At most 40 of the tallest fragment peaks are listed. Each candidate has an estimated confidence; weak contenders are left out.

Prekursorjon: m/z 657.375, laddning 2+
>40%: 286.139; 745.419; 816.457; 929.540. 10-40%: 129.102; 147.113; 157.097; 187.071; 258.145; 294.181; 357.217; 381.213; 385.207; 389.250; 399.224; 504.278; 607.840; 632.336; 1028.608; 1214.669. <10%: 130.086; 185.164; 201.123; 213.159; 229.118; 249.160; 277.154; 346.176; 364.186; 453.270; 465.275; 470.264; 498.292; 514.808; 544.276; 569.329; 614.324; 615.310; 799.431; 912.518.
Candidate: VGEVLAIQDNKK (0.99)
Modifications: none; Monoisotopic mass: 1312.7351 Da; Explained intensity: 86%; Cleavages seen: 10 of 11
Fragment annotation:
m/z 286.139: b3
m/z 816.457: y7
m/z 929.540: y8
m/z 745.419: y6
m/z 157.097: b2
m/z 632.336: y5
m/z 1028.608: y9
m/z 129.102: a2
m/z 385.207: b4
m/z 399.224: internal GEVL
m/z 147.113: y1
m/z 187.071: internal GE
m/z 504.278: y4
m/z 1214.669: y11
m/z 389.250: y3
m/z 607.840: y11 2+
m/z 258.145: a3
m/z 615.310: y5-NH3
m/z 229.118: internal EV
m/z 465.275: y8 2+
m/z 514.808: y9 2+
m/z 213.159: internal VL
m/z 912.518: y8-NH3
m/z 799.431: y7-NH3
m/z 569.329: b6
m/z 201.123: internal EV-CO
m/z 185.164: internal VL-CO
m/z 130.086: y1-NH3
m/z 614.324: y5-H2O
m/z 498.292: b5

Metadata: Conditions of this sample: organism: Metallosphaera javensis; material: whole cells; treatment: none (host monoculture). Proteins were subjected to digestion with trypsin. Measured on Orbitrap Exploris 480 (HCD).